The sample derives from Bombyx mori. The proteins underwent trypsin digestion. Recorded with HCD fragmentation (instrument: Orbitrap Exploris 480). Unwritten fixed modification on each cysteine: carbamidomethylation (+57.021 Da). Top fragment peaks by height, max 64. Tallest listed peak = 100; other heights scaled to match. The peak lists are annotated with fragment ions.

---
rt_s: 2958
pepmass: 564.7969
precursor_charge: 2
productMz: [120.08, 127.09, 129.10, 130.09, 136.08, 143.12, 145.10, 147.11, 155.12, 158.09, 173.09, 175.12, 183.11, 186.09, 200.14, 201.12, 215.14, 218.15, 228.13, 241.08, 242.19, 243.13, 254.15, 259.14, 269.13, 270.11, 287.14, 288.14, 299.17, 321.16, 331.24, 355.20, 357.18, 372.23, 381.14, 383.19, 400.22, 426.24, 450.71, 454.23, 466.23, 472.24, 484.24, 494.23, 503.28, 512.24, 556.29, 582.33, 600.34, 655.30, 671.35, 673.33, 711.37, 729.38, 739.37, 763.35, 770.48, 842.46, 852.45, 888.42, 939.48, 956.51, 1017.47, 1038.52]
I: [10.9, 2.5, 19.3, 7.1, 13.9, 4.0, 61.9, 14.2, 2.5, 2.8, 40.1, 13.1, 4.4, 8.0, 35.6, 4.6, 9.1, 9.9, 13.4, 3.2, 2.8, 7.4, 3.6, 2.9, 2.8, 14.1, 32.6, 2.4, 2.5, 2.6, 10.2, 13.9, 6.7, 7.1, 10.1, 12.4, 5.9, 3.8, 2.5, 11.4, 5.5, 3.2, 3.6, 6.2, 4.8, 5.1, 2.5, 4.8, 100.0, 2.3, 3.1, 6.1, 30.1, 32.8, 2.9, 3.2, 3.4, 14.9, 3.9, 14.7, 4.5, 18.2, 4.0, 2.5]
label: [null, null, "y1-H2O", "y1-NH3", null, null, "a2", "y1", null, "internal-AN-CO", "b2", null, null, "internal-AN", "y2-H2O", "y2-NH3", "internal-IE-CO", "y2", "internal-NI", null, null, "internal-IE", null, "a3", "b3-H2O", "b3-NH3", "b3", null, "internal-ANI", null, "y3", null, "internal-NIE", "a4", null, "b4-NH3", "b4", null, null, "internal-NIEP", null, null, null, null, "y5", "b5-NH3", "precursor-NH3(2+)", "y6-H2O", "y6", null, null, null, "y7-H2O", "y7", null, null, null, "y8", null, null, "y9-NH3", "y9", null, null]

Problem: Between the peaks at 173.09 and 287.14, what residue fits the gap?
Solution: Delta = 114.05; match: asparagine (N) (residue mass 114.04).

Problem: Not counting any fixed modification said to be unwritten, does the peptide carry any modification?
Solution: No modification to report.

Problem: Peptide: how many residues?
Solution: Length: 11 residues.

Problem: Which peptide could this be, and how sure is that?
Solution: TANIEPGDIAK, high, 99%

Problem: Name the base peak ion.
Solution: Identity of m/z 600.34: y6 - the last 6 residues (PGDIAK), charge 1+.

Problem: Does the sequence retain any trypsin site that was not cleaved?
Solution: Zero missed sites.

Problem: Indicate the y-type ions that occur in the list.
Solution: y1, y2, y3, y5, y6, y7, y8 and y9.